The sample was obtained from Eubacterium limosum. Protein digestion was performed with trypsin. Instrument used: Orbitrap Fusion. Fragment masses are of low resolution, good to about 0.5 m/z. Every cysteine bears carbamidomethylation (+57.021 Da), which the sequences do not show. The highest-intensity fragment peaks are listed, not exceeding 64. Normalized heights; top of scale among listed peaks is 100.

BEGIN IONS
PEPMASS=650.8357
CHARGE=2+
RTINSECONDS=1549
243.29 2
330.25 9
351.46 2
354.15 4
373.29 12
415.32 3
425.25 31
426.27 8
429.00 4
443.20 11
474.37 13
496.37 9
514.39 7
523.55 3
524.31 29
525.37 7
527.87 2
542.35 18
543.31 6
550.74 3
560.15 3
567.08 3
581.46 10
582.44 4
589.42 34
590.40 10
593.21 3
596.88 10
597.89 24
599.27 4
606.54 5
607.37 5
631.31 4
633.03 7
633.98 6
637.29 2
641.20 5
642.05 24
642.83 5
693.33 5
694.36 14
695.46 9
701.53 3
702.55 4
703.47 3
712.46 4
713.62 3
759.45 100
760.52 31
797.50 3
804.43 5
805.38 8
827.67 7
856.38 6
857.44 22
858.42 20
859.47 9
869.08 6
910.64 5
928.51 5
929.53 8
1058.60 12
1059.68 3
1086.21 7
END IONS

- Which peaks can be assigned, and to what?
  y3 = 373.29, y4 = 474.37, y5 = 589.42, y6 = 702.55, y7 = 759.45, y9 = 929.53, y10 = 1058.60, b2 = 243.29, b4 = 443.20, b5 = 542.35, b6 = 599.27, b7 = 712.46, b9 = 928.51, b3-H2O = 354.15, b4-H2O = 425.25, b5-H2O = 524.31, b7-H2O = 694.36, a4 = 415.32, a5 = 514.39, parent-H2O^2 = 642.05, b4-H2O M+1 = 426.27, b5-H2O M+1 = 525.37, b5 M+1 = 543.31, y5 M+1 = 590.40, y7 M+1 = 760.52, y10 M+1 = 1059.68

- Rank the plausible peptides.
  ELEAVGIDTPEK 0.99

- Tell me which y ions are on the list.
  y3, y4, y5, y6, y7, y9 and y10.

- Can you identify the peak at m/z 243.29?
  The peak at m/z 243.29 is assigned to b2, which represents the first 2 residues (EL), charge 1+.

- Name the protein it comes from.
  Competence protein TfoX (B2M23_08870, A0AAC9QU70), residues 17 to 28 (not unique: other genes encoding it, 1).

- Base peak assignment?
  Peak at m/z 759.45, assigned y7: the last 7 residues (GIDTPEK), charge 1+.